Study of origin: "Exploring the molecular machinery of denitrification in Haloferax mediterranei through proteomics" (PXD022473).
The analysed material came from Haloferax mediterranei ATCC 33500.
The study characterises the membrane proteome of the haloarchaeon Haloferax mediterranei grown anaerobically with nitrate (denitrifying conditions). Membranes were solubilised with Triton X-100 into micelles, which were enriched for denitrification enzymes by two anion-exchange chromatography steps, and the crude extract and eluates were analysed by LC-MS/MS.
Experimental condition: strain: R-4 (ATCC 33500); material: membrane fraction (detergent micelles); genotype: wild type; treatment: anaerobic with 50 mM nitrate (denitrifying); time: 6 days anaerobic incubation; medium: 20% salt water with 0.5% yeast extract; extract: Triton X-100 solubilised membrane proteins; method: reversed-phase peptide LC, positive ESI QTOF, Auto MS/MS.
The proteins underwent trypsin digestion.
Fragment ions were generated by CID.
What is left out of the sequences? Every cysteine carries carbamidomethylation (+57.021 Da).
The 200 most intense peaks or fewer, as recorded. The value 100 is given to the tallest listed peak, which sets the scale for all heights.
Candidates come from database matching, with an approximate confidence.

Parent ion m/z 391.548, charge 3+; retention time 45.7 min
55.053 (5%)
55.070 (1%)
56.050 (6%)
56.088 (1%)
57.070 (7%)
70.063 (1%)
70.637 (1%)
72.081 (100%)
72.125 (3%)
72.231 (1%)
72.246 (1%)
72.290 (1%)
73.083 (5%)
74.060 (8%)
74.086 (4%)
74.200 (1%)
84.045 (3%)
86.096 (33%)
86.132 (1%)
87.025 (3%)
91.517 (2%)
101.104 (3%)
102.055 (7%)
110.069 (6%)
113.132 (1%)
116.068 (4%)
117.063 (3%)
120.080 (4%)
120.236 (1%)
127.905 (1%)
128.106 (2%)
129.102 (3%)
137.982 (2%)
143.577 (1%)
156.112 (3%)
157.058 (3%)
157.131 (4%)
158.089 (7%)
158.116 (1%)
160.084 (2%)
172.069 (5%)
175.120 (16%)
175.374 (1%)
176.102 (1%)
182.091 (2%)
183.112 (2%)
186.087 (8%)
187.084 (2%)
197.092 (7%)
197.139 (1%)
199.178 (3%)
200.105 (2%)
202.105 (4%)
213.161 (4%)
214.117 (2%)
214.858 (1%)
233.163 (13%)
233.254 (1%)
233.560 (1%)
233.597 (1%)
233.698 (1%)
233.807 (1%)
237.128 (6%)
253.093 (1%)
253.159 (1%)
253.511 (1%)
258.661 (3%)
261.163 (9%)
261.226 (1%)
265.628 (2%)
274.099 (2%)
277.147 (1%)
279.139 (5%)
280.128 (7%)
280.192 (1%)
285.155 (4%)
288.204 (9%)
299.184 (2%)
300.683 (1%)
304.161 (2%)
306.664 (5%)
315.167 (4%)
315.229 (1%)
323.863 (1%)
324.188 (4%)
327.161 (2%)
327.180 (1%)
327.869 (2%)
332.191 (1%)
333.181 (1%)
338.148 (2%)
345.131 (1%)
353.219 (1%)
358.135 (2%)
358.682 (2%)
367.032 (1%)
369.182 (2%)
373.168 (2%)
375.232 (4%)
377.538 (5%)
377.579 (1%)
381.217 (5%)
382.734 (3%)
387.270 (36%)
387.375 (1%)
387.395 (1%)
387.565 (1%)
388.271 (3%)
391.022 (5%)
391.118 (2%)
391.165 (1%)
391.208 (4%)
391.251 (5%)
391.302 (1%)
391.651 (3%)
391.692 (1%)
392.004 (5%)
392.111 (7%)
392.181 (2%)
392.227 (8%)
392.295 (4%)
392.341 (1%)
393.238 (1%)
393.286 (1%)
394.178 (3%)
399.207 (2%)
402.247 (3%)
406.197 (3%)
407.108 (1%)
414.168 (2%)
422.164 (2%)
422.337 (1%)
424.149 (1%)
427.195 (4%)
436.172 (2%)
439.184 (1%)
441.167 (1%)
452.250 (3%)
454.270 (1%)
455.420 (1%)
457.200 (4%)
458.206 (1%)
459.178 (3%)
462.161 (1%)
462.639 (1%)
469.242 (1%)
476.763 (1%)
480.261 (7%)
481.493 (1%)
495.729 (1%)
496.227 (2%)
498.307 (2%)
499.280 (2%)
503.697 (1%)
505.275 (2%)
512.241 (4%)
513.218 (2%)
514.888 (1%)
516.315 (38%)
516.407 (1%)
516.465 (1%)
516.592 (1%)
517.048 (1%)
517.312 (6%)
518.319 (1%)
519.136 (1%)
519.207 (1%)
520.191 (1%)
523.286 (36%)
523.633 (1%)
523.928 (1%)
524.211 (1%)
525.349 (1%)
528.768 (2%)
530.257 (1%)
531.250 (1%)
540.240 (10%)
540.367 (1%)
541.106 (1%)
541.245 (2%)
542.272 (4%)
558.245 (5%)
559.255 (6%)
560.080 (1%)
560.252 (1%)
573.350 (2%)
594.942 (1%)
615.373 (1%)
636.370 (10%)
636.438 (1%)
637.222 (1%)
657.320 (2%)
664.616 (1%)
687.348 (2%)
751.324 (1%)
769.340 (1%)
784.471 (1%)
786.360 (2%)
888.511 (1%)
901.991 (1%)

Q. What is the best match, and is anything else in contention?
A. VNAGDTVEVLR
Match confidence: 0.99

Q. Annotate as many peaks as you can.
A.
m/z 72.081: Imm-V
m/z 74.060: Imm-T
m/z 84.045: Imm-E-H2O
m/z 86.096: Imm-L/I
m/z 102.055: Imm-E
m/z 158.089: y1-NH3
m/z 175.120: y1
m/z 186.087: int. NA
m/z 197.092: b2-NH3
m/z 213.161: int. VL
m/z 214.117: b2
m/z 258.661: y4++
m/z 285.155: b3
m/z 288.204: y2
m/z 299.184: y5-H2O++
m/z 358.135: int. NAGD
m/z 373.168: int. GDTV
m/z 387.270: y3
m/z 457.200: b5
m/z 458.206: b5 13C
m/z 480.261: y9++
m/z 498.307: y4-H2O
m/z 499.280: y4-NH3
m/z 516.315: y4
m/z 528.768: y10-NH3++
m/z 530.257: a6
m/z 540.240: b6-H2O
m/z 541.245: b6-H2O 13C
m/z 558.245: b6
m/z 615.373: y5
m/z 657.320: b7
m/z 769.340: b8-NH3
m/z 786.360: b8

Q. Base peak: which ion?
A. The peak at m/z 72.081 is assigned to Imm-V, which represents the immonium ion of valine.

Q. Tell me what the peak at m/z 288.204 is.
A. At m/z 288.204 the ion is y2, which denotes the last 2 residues (LR), charge 1+.